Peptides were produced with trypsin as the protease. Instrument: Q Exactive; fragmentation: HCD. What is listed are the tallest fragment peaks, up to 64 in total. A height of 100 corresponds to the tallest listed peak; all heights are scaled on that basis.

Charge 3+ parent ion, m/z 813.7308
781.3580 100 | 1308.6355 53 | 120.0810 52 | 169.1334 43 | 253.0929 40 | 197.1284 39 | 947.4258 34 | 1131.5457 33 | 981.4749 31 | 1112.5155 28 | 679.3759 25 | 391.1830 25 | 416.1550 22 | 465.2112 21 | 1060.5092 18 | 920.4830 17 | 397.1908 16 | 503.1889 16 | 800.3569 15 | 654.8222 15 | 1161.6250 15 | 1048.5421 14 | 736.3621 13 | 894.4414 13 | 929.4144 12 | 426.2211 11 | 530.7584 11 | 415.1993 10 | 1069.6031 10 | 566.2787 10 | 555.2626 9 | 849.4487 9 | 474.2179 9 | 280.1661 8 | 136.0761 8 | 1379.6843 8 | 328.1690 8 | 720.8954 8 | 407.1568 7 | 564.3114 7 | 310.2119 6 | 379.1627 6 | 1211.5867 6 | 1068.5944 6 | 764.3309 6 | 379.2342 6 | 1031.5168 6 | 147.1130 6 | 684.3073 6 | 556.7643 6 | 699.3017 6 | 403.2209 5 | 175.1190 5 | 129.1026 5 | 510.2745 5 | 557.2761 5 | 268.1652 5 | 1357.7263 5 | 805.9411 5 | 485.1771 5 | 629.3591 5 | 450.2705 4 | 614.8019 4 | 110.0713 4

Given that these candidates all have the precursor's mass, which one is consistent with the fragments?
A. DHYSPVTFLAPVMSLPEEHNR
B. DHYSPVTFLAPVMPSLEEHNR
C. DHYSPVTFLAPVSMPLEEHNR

Option A. Count the b and y ions that match: 26 for A, 24 for B and 24 for C.

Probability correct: 99%
Fragment matches:
- y1, 175.1190
- y3, 426.2211
- y4, 555.2626
- y5, 684.3073
- y6, 781.3580
- y6^2+, 391.1830
- y7, 894.4414
- y8, 981.4749
- y9, 1112.5155
- y9^2+, 556.7643
- y10, 1211.5867
- y11, 1308.6355
- y11^2+, 654.8222
- y12, 1379.6843
- y16^2+, 920.4830
- b2, 253.0929
- b3, 416.1550
- b4, 503.1889
- b7, 800.3569
- b8, 947.4258
- b8^2+, 474.2179
- b9, 1060.5092
- b9^2+, 530.7584
- b10, 1131.5457
- b10^2+, 566.2787
- b11^2+, 614.8019
- y6-17, 764.3309
- b4-18, 485.1771
- b8-18, 929.4144
- b8-18^2+, 465.2112
- b10-18^2+, 557.2761
- int. PV-28, 169.1334
- int. PV, 197.1284
- int. APV, 268.1652
- int. PVM, 328.1690
- int. PVMS, 415.1993
- imm H, 110.0713
- imm F, 120.0810
- imm Y, 136.0761